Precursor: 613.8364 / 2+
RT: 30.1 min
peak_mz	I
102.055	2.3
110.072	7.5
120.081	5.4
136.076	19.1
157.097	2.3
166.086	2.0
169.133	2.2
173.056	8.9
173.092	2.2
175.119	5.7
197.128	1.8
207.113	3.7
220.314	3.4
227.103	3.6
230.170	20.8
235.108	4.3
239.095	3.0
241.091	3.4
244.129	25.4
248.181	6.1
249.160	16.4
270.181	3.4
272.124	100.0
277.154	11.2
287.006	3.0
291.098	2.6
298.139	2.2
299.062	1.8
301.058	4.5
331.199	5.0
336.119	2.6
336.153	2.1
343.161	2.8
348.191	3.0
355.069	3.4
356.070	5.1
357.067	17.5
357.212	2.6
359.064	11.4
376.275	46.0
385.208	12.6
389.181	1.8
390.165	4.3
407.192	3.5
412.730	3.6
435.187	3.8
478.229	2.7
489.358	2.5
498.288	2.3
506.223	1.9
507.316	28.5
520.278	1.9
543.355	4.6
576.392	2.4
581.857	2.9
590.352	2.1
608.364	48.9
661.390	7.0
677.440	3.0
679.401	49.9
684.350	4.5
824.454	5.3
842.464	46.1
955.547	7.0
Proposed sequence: DGVIYATMK[+229.1629] - 0.99
Modifications: a TMT 6/10/11-plex tag on K9
Monoisotopic mass: 1225.6580 Da
Protein's organism: Oceanidesulfovibrio marinus
Annotated peaks:
136.076	imm(Y)
157.097	int GV
173.056	b2
173.092	int AT
207.113	int YA-CO
230.170	whole tag
235.108	int YA
244.129	a3
249.160	int IY-CO
270.181	int GVI
272.124	b3
277.154	int IY
331.199	y4-H2O²⁺
336.153	int YAT
348.191	int IYA
357.212	a4
376.275	y1
385.208	b4
412.730	y5-H2O²⁺
507.316	y2
590.352	y3-H2O
608.364	y3
661.390	y4-H2O
679.401	y4
824.454	y5-H2O
842.464	y5
955.547	y6

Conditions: The biological material was derived from Oceanidesulfovibrio marinus. Recorded for this sample: run type: fraction series; strain: CS1; material: cells. Proteins were digested with trypsin. These are HCD spectra acquired on Q Exactive Plus.